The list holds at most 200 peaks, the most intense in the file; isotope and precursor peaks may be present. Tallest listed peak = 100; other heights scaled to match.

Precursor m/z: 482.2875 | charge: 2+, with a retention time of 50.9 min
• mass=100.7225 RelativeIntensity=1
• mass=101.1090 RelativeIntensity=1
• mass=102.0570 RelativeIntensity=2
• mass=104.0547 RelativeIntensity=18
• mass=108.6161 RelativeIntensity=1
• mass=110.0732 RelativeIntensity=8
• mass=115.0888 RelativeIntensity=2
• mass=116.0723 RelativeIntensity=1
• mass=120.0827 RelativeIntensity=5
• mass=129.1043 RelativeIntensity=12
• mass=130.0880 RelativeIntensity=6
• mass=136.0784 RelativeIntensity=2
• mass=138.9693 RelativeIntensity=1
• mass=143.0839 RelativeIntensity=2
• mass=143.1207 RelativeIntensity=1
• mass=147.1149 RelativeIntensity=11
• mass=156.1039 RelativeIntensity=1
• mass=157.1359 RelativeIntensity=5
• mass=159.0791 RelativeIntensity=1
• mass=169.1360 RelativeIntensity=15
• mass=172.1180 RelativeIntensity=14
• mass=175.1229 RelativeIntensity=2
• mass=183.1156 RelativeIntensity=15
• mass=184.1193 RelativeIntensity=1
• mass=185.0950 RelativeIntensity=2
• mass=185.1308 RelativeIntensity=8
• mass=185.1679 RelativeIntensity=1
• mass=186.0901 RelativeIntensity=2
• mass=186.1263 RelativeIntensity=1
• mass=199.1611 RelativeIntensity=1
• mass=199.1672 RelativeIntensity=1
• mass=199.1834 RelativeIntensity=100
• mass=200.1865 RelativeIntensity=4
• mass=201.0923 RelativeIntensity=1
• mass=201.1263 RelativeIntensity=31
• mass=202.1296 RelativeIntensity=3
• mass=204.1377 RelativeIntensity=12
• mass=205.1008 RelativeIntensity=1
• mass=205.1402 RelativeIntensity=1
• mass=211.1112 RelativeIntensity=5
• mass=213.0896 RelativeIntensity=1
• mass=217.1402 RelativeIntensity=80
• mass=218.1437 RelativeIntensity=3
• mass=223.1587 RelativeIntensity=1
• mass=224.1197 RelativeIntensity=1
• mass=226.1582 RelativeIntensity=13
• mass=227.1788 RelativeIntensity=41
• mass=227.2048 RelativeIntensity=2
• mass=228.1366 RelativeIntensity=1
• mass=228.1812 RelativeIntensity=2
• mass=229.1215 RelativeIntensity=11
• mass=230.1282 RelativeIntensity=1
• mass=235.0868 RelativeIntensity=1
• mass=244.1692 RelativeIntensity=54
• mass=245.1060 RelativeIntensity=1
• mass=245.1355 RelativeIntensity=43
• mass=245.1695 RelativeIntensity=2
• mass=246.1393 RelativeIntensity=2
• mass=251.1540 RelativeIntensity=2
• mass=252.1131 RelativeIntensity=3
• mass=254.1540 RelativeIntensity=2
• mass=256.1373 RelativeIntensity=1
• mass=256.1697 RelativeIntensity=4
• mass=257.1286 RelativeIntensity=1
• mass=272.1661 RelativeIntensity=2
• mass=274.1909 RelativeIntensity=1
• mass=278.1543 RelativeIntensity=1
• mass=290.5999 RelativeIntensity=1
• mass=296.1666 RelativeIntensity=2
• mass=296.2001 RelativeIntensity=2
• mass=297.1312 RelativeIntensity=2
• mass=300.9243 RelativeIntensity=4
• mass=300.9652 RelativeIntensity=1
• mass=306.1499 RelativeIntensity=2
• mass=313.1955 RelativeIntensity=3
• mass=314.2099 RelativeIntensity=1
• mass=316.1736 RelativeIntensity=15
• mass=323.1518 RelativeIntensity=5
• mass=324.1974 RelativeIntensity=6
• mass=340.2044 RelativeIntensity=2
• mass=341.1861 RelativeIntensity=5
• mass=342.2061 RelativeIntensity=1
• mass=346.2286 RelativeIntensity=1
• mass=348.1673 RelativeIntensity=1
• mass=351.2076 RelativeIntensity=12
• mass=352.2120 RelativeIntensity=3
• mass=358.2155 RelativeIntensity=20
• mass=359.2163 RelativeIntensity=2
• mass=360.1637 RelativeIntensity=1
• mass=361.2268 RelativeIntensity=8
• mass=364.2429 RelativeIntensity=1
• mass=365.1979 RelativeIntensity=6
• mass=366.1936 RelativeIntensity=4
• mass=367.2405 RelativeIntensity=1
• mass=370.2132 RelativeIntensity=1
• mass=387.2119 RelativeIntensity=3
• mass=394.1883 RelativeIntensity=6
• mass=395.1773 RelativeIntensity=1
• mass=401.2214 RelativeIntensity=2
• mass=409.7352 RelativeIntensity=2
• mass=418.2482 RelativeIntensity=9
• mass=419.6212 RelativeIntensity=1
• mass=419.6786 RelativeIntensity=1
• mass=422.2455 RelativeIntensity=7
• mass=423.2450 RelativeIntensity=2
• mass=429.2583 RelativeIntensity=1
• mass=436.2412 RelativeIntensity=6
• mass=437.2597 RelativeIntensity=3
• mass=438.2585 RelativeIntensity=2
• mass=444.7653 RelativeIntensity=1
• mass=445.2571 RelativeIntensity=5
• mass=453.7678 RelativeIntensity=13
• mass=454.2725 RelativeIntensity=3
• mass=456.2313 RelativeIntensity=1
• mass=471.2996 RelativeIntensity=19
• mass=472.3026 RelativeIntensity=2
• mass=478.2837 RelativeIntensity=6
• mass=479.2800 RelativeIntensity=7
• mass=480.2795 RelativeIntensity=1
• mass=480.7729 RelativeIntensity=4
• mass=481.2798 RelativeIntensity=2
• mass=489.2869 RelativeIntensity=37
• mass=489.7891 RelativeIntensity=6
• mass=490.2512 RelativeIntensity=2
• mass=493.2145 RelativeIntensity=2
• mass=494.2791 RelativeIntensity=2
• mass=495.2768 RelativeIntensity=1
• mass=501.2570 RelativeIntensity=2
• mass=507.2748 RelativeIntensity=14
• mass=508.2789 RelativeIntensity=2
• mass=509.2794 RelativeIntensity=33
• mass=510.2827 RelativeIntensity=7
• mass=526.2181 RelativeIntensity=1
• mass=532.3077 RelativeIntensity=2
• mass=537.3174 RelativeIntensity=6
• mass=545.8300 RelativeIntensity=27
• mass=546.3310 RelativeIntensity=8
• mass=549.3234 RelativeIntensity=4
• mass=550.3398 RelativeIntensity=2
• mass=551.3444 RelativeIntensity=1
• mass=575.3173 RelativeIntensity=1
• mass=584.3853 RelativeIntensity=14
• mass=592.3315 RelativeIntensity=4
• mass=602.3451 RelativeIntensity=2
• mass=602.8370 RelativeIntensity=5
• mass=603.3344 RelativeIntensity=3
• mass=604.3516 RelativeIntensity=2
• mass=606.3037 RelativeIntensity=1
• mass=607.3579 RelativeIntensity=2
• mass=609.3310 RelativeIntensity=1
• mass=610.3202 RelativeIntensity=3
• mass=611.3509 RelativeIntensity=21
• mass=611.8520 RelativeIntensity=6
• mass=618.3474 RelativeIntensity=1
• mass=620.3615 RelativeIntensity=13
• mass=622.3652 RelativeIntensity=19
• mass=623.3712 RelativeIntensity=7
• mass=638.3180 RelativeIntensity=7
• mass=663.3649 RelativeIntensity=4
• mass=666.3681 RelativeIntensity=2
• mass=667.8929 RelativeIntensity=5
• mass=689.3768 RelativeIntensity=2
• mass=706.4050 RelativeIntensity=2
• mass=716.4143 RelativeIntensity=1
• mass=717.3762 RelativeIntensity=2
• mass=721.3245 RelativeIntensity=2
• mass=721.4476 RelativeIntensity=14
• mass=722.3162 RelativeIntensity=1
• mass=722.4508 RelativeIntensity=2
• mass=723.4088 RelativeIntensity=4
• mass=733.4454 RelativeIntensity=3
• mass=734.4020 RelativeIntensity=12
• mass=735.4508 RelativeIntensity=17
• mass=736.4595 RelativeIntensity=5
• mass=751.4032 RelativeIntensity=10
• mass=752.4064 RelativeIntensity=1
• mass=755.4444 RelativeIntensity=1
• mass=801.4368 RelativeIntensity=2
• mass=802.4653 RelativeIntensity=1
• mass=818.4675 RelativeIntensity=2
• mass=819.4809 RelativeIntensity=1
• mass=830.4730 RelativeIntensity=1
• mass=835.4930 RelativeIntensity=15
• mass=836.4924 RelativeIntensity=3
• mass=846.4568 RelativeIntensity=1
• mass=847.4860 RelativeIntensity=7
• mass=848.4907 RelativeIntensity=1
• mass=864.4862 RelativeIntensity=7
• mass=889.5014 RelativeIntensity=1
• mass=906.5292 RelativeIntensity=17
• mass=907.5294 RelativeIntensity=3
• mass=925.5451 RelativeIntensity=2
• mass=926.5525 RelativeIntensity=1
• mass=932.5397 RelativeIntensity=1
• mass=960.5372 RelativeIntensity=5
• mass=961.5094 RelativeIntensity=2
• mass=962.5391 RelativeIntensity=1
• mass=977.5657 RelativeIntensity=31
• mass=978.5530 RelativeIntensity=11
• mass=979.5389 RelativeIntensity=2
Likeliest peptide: EVLLSAFGK - high
Modified residues: none; Calculated mass: 962.5437 Da; Neutral mass: 962.560 Da
Matched peaks: y5 = 509.28; a2 = 201.13; y6 = 622.37; y7 = 735.45; y1-H2O = 129.10; y2 = 204.14; y3 = 351.21; y1 = 147.11; b2 = 229.12; y5 isotope = 510.28; y4 = 422.25; y6 isotope = 623.37; b3-H2O = 324.20; y1-NH3 = 130.09; y7 isotope = 736.46; imm(F) = 120.08; b2-H2O = 211.11; a2 isotope = 202.13; y3 isotope = 352.21; y4 isotope = 423.25; a1 = 102.06; y6-H2O = 604.35; imm(K) = 101.11; b3 = 342.21; y2-H2O = 186.13; a3 = 314.21; y2 isotope = 205.14

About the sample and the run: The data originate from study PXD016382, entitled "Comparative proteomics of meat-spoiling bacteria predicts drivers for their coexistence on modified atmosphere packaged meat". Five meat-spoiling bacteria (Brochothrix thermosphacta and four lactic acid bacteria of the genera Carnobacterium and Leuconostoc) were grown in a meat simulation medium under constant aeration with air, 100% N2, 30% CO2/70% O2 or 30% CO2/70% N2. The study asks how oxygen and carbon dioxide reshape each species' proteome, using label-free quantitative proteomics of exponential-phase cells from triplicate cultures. The sample: material: bacterial cells; medium: meat simulation medium; time: exponential growth phase. The proteins underwent trypsin digestion. Fragmentation was carried out by HCD, with Q Exactive HF-X as the instrument.